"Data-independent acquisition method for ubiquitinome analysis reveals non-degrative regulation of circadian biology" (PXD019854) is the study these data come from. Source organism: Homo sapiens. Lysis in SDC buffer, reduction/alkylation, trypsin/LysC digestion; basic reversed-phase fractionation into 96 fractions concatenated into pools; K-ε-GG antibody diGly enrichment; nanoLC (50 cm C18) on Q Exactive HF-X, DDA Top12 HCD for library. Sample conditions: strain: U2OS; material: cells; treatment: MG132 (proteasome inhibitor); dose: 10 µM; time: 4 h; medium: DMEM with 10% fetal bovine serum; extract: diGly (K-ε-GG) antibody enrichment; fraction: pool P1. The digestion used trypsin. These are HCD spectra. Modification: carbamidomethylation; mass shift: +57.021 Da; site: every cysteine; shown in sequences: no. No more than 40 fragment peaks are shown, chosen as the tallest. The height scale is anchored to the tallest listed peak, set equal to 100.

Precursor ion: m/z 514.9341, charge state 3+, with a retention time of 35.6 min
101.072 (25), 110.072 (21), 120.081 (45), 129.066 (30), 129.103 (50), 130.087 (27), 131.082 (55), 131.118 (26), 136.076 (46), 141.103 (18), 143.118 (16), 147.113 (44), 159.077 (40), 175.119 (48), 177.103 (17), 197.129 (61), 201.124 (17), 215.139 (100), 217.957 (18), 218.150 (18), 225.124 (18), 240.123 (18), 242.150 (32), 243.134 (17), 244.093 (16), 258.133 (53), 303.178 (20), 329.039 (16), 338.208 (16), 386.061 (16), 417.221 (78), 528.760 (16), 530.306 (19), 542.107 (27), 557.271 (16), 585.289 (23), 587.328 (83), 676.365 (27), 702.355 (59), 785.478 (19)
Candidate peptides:
1. EILQDK(+114.04)DGLNQR 99%
Modifications: a diglycine remnant of ubiquitin on K6
Explained intensity: 39%
Bonds covered: 7 of 11
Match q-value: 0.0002
Protein's organism: Homo sapiens
Fragment matches: a_2 215.139; y_5 587.328; y_3 417.221; y_6 702.355; y_1 175.119; imm Q 101.072; y_9-H2O++ 585.289; y_2 303.178; y_4 530.306; b_2-H2O 225.124; b_2 243.134; b_3-H2O 338.208